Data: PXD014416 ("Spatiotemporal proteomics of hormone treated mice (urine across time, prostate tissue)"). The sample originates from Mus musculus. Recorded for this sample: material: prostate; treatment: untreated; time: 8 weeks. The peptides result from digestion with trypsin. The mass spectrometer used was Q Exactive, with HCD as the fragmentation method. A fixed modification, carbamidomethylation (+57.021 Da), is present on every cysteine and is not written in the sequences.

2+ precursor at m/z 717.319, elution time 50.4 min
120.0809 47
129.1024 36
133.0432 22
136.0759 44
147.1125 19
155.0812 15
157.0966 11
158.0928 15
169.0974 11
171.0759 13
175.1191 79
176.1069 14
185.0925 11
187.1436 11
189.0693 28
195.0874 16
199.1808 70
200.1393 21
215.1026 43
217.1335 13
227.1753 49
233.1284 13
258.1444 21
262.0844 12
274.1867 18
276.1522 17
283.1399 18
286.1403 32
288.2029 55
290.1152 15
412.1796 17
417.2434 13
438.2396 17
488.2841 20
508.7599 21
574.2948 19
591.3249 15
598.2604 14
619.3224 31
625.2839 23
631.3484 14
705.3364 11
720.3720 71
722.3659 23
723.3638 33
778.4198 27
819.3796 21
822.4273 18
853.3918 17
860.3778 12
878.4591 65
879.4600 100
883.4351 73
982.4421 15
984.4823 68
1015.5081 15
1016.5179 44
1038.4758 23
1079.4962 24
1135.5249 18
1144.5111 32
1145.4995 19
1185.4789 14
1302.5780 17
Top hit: MGTCTYTMAELR
Estimated confidence: 0.90
Calculated monoisotopic mass: 1432.6149 Da
Backbone bonds with an ion: 11 of 11
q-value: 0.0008
From protein: Mucin-2 (Fcgbpl1, E9PVG8)
Taxon: Mus musculus
Order taken from the database: none
Fragment annotation:
133.0432  imm. C(cam)
136.0759  imm. Y
158.0928  y1-NH3
175.1191  y1
189.0693  b2
288.2029  y2
290.1152  b3
417.2434  y3
488.2841  y4
619.3224  y5
720.3720  y6
883.4351  y7
984.4823  y8
1144.5111  y9
1302.5780  y11